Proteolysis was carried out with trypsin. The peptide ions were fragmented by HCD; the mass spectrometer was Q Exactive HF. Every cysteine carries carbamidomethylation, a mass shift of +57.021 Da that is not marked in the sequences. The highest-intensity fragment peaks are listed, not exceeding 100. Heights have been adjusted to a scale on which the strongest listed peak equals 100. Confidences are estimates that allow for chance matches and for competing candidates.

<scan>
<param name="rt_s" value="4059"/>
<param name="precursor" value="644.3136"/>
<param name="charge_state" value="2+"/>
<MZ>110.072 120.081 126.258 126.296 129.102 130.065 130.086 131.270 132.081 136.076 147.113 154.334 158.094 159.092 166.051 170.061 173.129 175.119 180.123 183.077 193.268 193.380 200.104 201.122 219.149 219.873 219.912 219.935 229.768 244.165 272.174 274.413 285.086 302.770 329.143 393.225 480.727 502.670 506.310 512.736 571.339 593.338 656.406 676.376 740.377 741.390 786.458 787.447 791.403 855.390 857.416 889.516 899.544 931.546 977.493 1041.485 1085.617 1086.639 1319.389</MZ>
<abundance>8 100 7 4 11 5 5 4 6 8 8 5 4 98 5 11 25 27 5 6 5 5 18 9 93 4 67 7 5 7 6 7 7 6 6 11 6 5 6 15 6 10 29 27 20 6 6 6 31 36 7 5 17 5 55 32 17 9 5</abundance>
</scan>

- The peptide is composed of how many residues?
  Its length is 10 residues.

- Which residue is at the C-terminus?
  It is arginine (R).

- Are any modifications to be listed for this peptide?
  Yes, the following: oxidation on M5.

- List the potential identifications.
  1. FVWDM(+15.99)SLFAR 99%

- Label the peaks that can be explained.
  [(175.119, "y1"), (393.225, "y3"), (506.310, "y4"), (593.338, "y5"), (740.377, "y6"), (1041.485, "y8"), (158.094, "y1-NH3"), (676.376, "y6-CH4SO"), (791.403, "y7-CH4SO"), (512.736, "y8-NH3(2+)"), (219.149, "a2"), (173.129, "internal SL-CO"), (201.122, "internal SL"), (120.081, "imm(F)"), (159.092, "imm(W)")]

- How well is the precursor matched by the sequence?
  Calculated m/z: 644.3132; error: +0.7 ppm.